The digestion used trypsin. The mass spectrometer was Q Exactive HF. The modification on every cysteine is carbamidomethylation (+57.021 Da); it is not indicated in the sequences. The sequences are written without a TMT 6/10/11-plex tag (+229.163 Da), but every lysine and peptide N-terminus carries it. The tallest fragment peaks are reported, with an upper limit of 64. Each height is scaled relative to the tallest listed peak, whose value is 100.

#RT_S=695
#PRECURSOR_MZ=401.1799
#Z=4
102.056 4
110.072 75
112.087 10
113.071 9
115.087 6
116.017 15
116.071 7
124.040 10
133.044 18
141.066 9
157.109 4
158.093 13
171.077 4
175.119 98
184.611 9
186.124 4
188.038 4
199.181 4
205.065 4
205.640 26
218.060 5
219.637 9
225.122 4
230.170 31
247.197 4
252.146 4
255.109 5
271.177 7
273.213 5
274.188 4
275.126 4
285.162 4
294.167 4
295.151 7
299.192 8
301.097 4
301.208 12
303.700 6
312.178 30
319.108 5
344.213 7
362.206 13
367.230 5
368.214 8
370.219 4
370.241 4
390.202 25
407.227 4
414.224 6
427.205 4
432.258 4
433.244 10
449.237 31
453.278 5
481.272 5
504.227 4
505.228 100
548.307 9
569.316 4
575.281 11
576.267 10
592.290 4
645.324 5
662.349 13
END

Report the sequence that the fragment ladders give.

With a charge of 4+, the precursor at m/z 401.1799 amounts to 1600.690 Da as a neutral molecule.

y fragments, read from the C-terminus, starting with one water and one proton (19.018):
y1 175.119: +156.101 = R
y2 312.178: +137.059 = H
y3 449.237: +137.059 = H
y4 548.307: +99.070 = V
y5 662.349: +114.042 = N
Taking the last y ion from MH+ leaves 939.35 = an unassigned stretch

Starting from a proton (1.007), the b series reads from the N-terminus:
b1 390.202: +389.195 = C(+57.02) with the terminal +229.16
b2 505.228: +115.026 = D
b3 576.267: +71.039 = A

The complement of y 662.349 lies 364.09 from b 576.267: an unassigned stretch

These singly charged ions give only part of the sequence: CDA(364.09 Da)NVHHR.

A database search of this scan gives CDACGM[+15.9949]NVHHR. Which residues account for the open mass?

364.09 Da is C[+57.0215]GM[+15.9949], whose residues add up to 364.088.
The peptide's calculated mass is 1600.686 Da.

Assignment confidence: 0.99
Identified fragments: y1 (175.119), y2 (312.178), y3 (449.237), y3^2+ (225.122), y4 (548.307), y5 (662.349), y9^4+ (275.126), b1 (390.202), b2 (505.228), b3 (576.267), y1-18 (157.109), y1-17 (158.093), y2-18 (294.167), y2-17 (295.151), y5-17 (645.324), a1 (362.206), int. GM[+15.9949] (205.065), int. CG (218.060), int. GM[+15.9949]N (319.108), imm H (110.072), imm R-17 (112.087), imm C(cam) (133.044), intact tag (230.170)